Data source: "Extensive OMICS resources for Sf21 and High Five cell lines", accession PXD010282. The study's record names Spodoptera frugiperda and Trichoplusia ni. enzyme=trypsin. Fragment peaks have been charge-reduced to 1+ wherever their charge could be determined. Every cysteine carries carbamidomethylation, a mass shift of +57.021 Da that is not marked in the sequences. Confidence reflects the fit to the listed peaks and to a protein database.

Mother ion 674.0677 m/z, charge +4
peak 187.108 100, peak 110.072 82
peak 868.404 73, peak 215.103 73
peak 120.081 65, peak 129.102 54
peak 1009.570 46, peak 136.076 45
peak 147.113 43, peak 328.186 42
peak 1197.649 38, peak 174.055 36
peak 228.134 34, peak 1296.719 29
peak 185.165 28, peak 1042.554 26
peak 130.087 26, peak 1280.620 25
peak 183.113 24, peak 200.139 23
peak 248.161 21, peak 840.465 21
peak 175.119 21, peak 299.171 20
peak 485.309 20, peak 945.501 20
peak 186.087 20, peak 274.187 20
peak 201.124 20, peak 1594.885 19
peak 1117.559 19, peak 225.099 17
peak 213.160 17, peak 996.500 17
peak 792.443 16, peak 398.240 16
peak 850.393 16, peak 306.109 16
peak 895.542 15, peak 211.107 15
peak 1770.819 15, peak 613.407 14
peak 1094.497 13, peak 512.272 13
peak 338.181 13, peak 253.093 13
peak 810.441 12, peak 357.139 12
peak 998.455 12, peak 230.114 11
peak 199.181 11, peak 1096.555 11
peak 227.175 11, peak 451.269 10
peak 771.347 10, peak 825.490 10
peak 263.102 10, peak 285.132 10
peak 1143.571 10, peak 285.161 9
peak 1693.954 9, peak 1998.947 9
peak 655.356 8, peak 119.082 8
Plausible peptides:
- LNNDTHDIFDLDHFKPGSDTYTK (confident)
PTMs: none; Calculated monoisotopic mass: 2692.2405 Da; Precursor error: +0.4 ppm; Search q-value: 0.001; Observed mass: 2692.242 Da; Order taken from the database: L1-N2, N3-H6, D7-I8, F9-D12, G17-D19, T20-Y21
Annotation:
110.072 → H immonium
120.081 → F immonium
129.102 → y1-H2O
130.087 → y1-NH3
136.076 → Y immonium
147.113 → y1
200.139 → a2
211.107 → b2-NH3
228.134 → b2
248.161 → y2
357.139 → int. PGSD
512.272 → y4
771.347 → y7
850.393 → y8-H2O
868.404 → y8
996.500 → y9
1143.571 → y10
1280.620 → y11
1770.819 → y15
1998.947 → y17